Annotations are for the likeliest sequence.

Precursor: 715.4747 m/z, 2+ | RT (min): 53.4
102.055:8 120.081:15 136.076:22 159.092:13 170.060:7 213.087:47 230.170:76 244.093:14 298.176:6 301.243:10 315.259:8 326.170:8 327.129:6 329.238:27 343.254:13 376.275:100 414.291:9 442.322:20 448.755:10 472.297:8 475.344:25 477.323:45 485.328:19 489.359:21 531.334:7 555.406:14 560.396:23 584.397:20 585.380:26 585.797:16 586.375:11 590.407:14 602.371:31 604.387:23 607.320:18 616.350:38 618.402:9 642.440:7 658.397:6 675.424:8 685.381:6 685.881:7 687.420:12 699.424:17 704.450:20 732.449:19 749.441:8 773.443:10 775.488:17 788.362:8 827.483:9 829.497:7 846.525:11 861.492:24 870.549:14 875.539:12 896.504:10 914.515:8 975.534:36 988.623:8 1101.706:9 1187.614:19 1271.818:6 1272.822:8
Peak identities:
tag ion: 230.17
a1: 301.24
b1: 329.24
y1: 376.28
b2: 442.32
y2: 489.36
b3: 555.41
y3: 560.40
b4: 642.44
y4-17: 658.40
y4: 675.42
b6: 870.55
y6: 875.54
y7: 988.62
y8: 1101.71
Assignment: (tmt)-VLLSLDAIK(tmt) [very strong]
Elemental formula: C61[13C]8H122N12[15N]2O17; Calculated mass: 1428.9321 Da; Precursor error: +1.9 ppm; Matched intensity: 32%; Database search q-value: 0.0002; Order taken from the database: none
Another precursor seems to contribute: (tmt)-ELLFENPDIAANLTK(tmt) (3+, m/z 716.08): b2 472.30, y2 477.32, b3 585.38, y3 590.41, y4 704.45, b4 732.45, y5 775.49, y6 846.53, b5 861.49, b6 975.53, b8 1187.61

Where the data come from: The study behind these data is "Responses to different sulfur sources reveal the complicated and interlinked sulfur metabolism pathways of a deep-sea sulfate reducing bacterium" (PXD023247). Origin (species): Oceanidesulfovibrio marinus. The sample: run type: fraction series; strain: CS1; material: cells. The digest was prepared with trypsin. The instrument was Q Exactive Plus, and the fragmentation method was HCD.